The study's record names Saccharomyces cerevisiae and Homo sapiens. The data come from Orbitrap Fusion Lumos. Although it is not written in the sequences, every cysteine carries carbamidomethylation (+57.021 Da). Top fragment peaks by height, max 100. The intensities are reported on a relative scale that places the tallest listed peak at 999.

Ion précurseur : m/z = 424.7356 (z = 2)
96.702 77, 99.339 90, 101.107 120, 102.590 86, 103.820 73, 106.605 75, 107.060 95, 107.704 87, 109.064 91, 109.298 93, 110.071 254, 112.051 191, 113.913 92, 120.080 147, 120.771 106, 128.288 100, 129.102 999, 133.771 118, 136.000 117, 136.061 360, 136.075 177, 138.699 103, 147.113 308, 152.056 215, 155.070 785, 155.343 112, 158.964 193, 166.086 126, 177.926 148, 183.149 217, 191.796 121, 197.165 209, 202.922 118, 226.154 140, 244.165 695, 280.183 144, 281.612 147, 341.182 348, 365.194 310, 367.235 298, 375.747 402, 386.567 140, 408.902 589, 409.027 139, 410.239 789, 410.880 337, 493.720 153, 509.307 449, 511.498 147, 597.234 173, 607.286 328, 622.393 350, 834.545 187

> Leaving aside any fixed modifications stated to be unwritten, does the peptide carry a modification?
Affirmative: phosphorylation on S5.

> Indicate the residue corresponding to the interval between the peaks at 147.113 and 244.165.
Difference 97.052, in line with proline (P) (residue mass 97.053).

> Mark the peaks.
y1 = 147.11 | y2 = 244.17 | y5 = 607.29 | y1-18 = 129.10 | y2-18 = 226.15 | y4-98 = 410.24 | y5-98 = 509.31 | y6-98 = 622.39 | a1 = 101.11 | p-98^2 = 375.75

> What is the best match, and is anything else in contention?
KIVPS[+79.9663]PK (prob. 99%)

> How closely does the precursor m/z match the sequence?
The error is -0.2 ppm, given a calculated m/z of 424.7357.

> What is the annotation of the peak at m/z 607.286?
Peak at m/z 607.286, assigned y5: the last 5 residues (VPSPK), charge 1+.

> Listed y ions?
y1, y2 and y5.